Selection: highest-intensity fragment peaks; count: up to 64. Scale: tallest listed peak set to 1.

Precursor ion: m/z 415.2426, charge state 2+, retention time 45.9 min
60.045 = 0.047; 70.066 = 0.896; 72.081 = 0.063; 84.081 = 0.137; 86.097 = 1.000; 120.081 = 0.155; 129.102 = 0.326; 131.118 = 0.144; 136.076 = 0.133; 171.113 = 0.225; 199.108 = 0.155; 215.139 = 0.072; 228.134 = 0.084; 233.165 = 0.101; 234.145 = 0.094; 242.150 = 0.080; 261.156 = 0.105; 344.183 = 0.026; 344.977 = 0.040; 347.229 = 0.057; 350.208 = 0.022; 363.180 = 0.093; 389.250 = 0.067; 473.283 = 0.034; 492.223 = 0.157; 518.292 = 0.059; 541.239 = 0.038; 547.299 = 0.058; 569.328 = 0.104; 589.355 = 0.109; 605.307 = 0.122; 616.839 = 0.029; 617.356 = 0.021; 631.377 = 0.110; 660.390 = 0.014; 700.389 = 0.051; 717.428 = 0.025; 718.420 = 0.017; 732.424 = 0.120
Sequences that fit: {"PTLEKNK": "near certain, 98%"}
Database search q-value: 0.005 | Protein's organism: Mus musculus | Neutral mass: 828.471 Da | Termini: one end was not made by the enzyme
What each peak is:
ion	m/z
y2+	261.156
y3+	389.250
y4+	518.292
y5+	631.377
y6+	732.424
b2+	199.108
b5+	569.328
y1-H2O+	129.102
a2+	171.113
TL internal	215.139
TLE internal	344.183
P immonium	70.066
K-NH3 immonium	84.081
L/I immonium	86.097

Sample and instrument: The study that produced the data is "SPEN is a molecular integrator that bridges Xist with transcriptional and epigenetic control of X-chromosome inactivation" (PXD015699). In terms of species, the sample is from Mus musculus. Sample conditions: material: nuclear extract; extract: GFP-trap immunoprecipitate. Enzymatic digestion was performed using trypsin. MS/MS on Q Exactive HF-X, fragmentation by HCD.